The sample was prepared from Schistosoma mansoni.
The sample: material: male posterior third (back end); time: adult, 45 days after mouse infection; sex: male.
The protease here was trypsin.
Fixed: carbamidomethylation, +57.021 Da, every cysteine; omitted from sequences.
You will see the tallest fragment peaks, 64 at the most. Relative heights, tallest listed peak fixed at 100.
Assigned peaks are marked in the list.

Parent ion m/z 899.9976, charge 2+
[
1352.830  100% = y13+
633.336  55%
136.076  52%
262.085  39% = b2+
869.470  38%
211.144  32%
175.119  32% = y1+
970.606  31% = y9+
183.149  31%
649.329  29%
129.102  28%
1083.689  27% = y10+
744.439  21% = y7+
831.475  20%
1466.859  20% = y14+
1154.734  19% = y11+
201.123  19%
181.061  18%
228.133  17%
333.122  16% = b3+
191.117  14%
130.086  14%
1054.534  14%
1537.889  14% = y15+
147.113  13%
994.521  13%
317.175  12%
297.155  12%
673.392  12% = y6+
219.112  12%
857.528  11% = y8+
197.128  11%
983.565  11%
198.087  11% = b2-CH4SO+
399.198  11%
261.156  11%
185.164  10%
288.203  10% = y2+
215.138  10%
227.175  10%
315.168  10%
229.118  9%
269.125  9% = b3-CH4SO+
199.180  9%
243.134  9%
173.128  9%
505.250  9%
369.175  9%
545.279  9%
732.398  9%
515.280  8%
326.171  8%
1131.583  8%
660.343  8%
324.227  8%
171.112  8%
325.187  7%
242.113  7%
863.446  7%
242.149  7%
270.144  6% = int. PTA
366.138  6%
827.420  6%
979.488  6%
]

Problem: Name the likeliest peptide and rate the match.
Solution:
  NM(ox)ANPTAILLASANLLR - near certain

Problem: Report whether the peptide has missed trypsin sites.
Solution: None.

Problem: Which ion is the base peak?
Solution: The signal at m/z 1352.830 corresponds to y13+, namely the last 13 residues (PTAILLASANLLR), charge 1+.

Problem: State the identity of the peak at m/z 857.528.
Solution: The peak at m/z 857.528 belongs to y8+, i.e. the last 8 residues (LASANLLR), charge 1+.

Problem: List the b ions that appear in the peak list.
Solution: b2 and b3.